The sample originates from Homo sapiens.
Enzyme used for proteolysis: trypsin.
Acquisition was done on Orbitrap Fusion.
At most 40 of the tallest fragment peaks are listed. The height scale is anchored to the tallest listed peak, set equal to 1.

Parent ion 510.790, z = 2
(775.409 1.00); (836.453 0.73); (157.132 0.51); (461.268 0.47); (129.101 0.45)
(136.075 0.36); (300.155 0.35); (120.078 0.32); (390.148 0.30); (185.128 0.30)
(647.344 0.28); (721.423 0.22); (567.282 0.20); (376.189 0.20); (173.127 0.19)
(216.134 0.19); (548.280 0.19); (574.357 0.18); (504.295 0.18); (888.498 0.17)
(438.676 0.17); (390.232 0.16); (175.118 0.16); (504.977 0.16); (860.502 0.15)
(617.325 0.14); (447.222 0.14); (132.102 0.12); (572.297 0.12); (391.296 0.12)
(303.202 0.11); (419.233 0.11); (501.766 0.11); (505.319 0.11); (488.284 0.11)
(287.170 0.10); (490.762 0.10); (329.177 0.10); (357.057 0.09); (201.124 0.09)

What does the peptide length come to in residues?
Peptide length = 10 residues.

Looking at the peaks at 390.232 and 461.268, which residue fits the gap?
The residue mass of alanine (A) is 71.037, which matches the gap of 71.036.

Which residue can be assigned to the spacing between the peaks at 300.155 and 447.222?
The gap comes to 147.067. The residue that fits is phenylalanine (F), residue mass 147.068.

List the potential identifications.
ALDFIASKGV 0.99

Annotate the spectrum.
836.453 → y8
157.132 → a2
461.268 → y5
300.155 → b3
185.128 → b2
721.423 → y7
376.189 → internal-LDF
574.357 → y6
390.232 → y4
447.222 → b4
303.202 → y3
287.170 → internal-ASK

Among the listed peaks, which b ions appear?
b2, b3 and b4.

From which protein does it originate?
Alpha-actinin-1 (ACTN1, P12814), residues 96 to 105; the same sequence is also encoded elsewhere (other genes: 2).